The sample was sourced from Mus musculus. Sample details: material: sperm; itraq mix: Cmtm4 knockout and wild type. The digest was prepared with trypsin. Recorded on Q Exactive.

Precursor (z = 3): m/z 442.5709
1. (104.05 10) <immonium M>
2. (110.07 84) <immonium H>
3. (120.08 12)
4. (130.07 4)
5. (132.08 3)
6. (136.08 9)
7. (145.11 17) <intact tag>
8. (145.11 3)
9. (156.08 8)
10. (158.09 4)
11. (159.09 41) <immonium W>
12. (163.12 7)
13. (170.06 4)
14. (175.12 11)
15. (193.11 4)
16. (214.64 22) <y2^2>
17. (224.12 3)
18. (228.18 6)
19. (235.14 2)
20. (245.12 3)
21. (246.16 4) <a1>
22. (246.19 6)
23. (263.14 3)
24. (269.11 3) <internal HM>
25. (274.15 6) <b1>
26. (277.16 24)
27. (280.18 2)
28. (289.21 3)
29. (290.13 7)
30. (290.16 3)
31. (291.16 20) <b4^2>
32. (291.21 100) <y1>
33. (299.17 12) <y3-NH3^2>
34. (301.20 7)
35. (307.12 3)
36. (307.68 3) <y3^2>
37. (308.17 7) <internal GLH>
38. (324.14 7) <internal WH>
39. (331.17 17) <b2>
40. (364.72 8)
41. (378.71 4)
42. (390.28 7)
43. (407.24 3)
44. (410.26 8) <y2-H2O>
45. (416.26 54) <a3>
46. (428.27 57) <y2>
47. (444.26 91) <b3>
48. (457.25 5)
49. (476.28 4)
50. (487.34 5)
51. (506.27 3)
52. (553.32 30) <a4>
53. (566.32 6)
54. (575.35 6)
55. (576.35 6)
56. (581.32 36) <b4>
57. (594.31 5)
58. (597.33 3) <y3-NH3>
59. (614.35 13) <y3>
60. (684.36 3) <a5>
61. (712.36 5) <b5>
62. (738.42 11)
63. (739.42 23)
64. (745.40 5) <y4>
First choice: (itraq4)-EGLHMWHK(itraq4)
Chance of being right: 99%
Mass error: -3.4 ppm | Matched intensity: 74% | Bonds covered: 7 of 7 | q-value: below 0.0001 | From protein: A-kinase anchor protein 3 (Akap3, O88987) | Organism: Mus musculus | Measured neutral mass: 1324.691 Da